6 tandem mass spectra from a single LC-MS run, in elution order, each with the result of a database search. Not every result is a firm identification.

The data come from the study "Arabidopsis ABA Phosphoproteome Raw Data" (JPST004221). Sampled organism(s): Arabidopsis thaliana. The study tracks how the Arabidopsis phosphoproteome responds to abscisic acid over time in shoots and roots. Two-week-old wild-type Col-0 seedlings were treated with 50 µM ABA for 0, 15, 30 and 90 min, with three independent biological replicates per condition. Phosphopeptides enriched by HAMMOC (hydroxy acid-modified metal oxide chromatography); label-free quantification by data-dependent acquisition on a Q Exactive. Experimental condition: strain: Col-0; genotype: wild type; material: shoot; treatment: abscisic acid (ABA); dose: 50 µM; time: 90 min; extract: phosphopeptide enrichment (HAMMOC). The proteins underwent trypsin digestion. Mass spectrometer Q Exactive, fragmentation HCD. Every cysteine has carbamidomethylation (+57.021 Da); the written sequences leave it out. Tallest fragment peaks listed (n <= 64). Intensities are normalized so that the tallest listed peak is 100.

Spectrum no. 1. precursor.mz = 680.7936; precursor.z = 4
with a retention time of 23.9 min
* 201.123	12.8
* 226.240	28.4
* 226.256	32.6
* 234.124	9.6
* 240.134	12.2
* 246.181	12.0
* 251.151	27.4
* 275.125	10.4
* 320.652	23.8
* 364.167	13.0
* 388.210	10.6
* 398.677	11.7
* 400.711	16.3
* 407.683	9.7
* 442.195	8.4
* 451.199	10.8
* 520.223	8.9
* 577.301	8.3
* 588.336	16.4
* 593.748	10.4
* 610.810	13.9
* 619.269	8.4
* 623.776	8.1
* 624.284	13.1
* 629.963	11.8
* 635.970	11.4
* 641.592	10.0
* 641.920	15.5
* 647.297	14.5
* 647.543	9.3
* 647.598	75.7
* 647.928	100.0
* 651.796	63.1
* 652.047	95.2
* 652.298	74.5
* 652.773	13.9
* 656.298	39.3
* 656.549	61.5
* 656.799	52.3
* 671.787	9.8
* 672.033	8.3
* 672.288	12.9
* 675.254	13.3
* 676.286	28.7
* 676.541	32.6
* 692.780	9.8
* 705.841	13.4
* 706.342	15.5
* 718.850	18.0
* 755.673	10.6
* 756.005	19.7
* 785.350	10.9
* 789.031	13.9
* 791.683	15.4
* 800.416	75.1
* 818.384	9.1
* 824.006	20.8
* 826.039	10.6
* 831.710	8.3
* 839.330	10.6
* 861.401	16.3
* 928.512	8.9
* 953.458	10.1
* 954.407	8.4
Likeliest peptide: IHHHDSSSS[Phospho]SESEYEKPDSPSAVK, probability 0.45 / IHHHDSSSSS[Phospho]ESEYEKPDSPSAVK, probability 0.30 / IHHHDSSS[Phospho]SSESEYEKPDSPSAVK, probability 0.10 / IHHHDSS[Phospho]SSSESEYEKPDSPSAVK, probability 0.10
Same sequence; the site is what is uncertain.
Measured neutral mass: 2719.145 Da
Matched peaks for the first candidate:
246.181  y2 +VK
588.336  y6
800.416  y8 +PD
400.711  y8++
928.512  y9 +K
610.810  y11++ +YE
718.850  y13++ +SE
824.006  y22+++
251.151  b2 +IH
388.210  b3 +H
320.652  b5++ +HD
364.167  b6++ +S
407.683  b7++ +S
451.199  b8++ +S
861.401  y16-H3PO4++
398.677  b7-H2O++
442.195  b8-H2O++
593.748  b11-H3PO4++
656.298  p-H3PO4++++
676.286  p-H2O++++
676.541  p-NH3++++
656.549  p-H3PO4++++ 13C
656.799  p-H3PO4++++ 13C2

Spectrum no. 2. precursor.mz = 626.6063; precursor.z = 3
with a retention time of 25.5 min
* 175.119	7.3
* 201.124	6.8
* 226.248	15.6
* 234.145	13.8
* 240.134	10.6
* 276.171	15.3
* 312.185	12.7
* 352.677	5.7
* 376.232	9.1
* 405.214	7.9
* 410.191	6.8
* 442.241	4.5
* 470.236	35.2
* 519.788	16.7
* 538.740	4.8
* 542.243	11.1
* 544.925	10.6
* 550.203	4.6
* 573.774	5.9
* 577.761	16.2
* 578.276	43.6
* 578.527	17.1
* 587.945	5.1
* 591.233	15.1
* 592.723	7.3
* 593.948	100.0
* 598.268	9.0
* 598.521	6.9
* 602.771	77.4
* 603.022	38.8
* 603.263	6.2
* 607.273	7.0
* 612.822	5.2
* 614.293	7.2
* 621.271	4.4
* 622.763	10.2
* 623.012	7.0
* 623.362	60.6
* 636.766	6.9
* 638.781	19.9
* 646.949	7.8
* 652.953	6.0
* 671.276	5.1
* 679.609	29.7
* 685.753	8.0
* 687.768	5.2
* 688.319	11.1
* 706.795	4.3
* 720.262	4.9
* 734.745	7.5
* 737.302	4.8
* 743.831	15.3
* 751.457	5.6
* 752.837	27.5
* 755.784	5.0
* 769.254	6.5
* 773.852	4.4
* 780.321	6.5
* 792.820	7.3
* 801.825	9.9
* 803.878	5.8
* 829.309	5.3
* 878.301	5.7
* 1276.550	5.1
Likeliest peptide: FKEVAES[Phospho]EEEKEESK, probability 0.85
Theoretical neutral mass: 1876.7979 Da | Precursor mass error: -0.5 ppm | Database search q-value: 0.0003 | Measured neutral mass: 1876.797 Da
Matched peaks:
234.145  y2 +SK
687.768  y11++
737.302  y12++ +V
801.825  y13++ +E
276.171  b2 +FK
405.214  b3 +E
538.740  y9-H3PO4++
603.263  y10-H3PO4++
1276.550  y11-H3PO4
638.781  y11-H3PO4++
688.319  y12-H3PO4++
752.837  y13-H3PO4++
792.820  y13-H2O++
773.852  b13-H3PO4++
593.948  p-H3PO4+++

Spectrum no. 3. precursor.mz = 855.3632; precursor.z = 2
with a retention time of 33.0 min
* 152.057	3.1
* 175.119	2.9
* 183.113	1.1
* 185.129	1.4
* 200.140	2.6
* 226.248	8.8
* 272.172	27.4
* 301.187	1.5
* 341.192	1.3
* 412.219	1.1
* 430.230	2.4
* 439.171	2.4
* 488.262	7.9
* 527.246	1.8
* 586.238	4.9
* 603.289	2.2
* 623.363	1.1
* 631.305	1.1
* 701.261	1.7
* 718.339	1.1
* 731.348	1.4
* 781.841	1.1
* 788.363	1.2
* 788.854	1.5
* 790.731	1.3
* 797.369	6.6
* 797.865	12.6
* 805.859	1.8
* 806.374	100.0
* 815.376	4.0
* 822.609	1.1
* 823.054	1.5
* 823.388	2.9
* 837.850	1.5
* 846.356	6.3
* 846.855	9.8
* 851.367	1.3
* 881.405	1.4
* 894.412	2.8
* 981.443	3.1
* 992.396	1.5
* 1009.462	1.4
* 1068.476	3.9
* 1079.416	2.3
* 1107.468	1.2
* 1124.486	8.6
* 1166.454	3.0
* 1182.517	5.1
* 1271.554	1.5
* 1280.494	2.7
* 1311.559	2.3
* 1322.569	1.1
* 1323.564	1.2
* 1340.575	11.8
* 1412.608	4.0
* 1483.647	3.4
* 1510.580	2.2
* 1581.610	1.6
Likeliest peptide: KATENSSYQDFS[Phospho]PR, probability 0.99
Theoretical neutral mass: 1708.7094 Da | Precursor mass error: +1.4 ppm | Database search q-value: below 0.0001 | Measured neutral mass: 1708.712 Da
Matched peaks:
175.119  y1 +R
272.172  y2 +P
439.171  y3 +S[Phospho]
586.238  y4 +F
701.261  y5 +D
992.396  y7 +YQ
1079.416  y8 +S
1166.454  y9 +S
1280.494  y10 +N
1510.580  y12 +TE
1581.610  y13 +A
200.140  b2 +KA
301.187  b3 +T
430.230  b4 +E
631.305  b6 +NS
718.339  b7 +S
881.405  b8 +Y
1009.462  b9 +Q
1124.486  b10 +D
1271.554  b11 +F
341.192  y3-H3PO4
488.262  y4-H3PO4
603.289  y5-H3PO4
731.348  y6-H3PO4
894.412  y7-H3PO4
981.443  y8-H3PO4
1068.476  y9-H3PO4
1182.517  y10-H3PO4
1311.559  y11-H3PO4
1412.608  y12-H3PO4
1483.647  y13-H3PO4
183.113  b2-NH3
412.219  b4-H2O
527.246  b5-NH3
1107.468  b10-NH3
1340.575  b12-H3PO4
806.374  p-H3PO4++
846.356  p-H2O++
846.855  p-NH3++

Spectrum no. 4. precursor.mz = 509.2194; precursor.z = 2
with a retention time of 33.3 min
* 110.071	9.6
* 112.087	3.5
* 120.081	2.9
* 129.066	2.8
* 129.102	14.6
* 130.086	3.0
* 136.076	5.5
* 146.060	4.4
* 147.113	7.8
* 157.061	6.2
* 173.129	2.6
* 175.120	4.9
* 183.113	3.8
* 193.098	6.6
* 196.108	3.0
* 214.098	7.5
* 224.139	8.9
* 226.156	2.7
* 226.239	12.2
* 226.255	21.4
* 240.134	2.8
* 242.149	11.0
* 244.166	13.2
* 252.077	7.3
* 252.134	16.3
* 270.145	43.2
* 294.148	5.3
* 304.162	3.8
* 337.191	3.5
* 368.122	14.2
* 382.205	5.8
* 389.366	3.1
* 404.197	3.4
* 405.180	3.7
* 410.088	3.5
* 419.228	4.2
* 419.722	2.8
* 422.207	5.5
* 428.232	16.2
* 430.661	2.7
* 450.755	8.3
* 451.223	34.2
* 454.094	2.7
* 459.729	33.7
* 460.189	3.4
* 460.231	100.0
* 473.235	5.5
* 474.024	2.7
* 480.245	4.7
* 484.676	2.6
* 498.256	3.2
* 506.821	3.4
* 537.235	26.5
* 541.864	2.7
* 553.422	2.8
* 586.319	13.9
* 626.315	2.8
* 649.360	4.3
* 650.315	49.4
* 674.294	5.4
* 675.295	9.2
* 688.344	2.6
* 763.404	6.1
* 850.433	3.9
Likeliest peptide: S[Phospho]SLLDQM[Oxidation]K, probability 0.85 / SS[Phospho]LLDQM[Oxidation]K, probability 0.10
Same sequence; the site is what is uncertain.
Theoretical neutral mass: 1016.4250 Da | Precursor mass error: -0.7 ppm | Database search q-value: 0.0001 | Measured neutral mass: 1016.424 Da
Matched peaks for the first candidate:
147.113  y1 +K
294.148  y2 +M[Oxidation]
422.207  y3 +Q
537.235  y4 +D
650.315  y5 +L
763.404  y6 +L
382.205  y6++
850.433  y7 +S
368.122  b3 +S[Phospho]SL
129.102  y1-H2O
130.086  y1-NH3
404.197  y3-H2O
405.180  y3-NH3
473.235  y4-CH4SO
586.319  y5-CH4SO
157.061  b2-H3PO4
270.145  b3-H3PO4
498.256  b5-H3PO4
626.315  b6-H3PO4
460.231  p-H3PO4++

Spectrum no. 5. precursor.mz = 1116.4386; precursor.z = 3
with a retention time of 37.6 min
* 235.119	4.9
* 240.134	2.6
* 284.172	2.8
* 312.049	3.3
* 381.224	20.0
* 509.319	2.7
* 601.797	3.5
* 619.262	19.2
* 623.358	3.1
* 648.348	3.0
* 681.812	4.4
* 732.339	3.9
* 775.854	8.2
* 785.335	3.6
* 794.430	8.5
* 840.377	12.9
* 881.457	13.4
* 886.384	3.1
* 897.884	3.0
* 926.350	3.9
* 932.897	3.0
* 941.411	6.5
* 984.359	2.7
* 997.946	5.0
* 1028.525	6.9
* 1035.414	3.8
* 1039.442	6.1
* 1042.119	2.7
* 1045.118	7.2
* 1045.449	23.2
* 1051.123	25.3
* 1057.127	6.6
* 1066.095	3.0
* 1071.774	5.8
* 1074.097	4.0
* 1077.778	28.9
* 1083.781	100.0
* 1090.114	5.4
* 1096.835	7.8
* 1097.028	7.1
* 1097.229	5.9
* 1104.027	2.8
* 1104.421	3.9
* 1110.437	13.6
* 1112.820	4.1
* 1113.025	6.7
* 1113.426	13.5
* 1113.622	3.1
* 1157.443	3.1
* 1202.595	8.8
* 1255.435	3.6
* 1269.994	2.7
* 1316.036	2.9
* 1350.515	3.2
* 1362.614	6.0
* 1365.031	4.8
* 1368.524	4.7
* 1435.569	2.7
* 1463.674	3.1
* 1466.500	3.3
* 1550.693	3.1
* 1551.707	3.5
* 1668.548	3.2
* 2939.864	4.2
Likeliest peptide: SNTCRPS[Phospho]TS[Phospho]SDISDESTCSSFSGNNKPHK, probability 0.35 / SNTCRPS[Phospho]TSS[Phospho]DISDESTCSSFSGNNKPHK, probability 0.30 / SNTCRPST[Phospho]S[Phospho]SDISDESTCSSFSGNNKPHK, probability 0.15 / SNTCRPST[Phospho]SS[Phospho]DISDESTCSSFSGNNKPHK, probability 0.10
Same sequence; the site is what is uncertain.
Measured neutral mass: 3346.294 Da
Matched peaks for the first candidate:
284.172  y2 +HK
381.224  y3 +P
509.319  y4 +K
623.358  y5 +N
794.430  y7 +GN
881.457  y8 +S
1028.525  y9 +F
1202.595  y11 +SS
601.797  y11++
1362.614  y12 +C
681.812  y12++
1463.674  y13 +T
732.339  y13++
1550.693  y14 +S
775.854  y14++
840.377  y15++ +E
897.884  y16++ +D
941.411  y17++ +S
997.946  y18++ +I
1365.031  y24++
619.262  b5
984.359  b8 +PS[Phospho]T
1466.500  b12
1668.548  b14 +SD
932.897  y17-NH3++
1316.036  y24-H3PO4++
785.335  b7-H3PO4
886.384  b8-H3PO4
1255.435  b11-H3PO4
1368.524  b12-H3PO4
1083.781  p-H3PO4+++
1110.437  p-H2O+++
235.119  PH internal
1551.707  y14 13C

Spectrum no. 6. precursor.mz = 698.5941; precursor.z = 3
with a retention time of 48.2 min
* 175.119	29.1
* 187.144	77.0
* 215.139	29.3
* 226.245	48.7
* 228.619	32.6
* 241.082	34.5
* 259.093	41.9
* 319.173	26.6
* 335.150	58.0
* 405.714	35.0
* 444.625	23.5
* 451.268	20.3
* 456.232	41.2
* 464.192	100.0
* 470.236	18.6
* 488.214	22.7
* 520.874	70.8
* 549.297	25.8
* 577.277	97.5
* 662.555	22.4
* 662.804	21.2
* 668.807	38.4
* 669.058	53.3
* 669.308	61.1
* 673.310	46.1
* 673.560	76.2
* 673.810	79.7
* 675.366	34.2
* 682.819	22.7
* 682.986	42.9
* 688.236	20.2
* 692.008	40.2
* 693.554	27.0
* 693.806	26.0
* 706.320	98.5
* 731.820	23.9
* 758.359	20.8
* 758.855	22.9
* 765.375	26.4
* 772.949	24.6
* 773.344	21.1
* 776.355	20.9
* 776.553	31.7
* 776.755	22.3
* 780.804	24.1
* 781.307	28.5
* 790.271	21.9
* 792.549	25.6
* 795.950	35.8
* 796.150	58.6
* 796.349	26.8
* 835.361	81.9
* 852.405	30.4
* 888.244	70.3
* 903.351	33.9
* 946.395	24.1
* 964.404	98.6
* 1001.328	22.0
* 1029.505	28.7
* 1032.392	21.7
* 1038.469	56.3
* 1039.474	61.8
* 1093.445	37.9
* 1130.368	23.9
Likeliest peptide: DSKS[Phospho]DCDLEEEEIECR, probability 0.60 / DS[Phospho]KSDCDLEEEEIECR, probability 0.40
Same sequence; the site is what is uncertain.
Measured neutral mass: 2092.760 Da
Matched peaks for the first candidate:
175.119  y1 +R
335.150  y2 +C
464.192  y3 +E
577.277  y4 +I
706.320  y5 +E
835.361  y6 +E
964.404  y7 +E
1093.445  y8 +E
888.244  b7
444.625  b7++
1001.328  b8 +L
1130.368  b9 +E
946.395  y7-H2O
790.271  b7-H3PO4
903.351  b8-H3PO4
1032.392  b9-H3PO4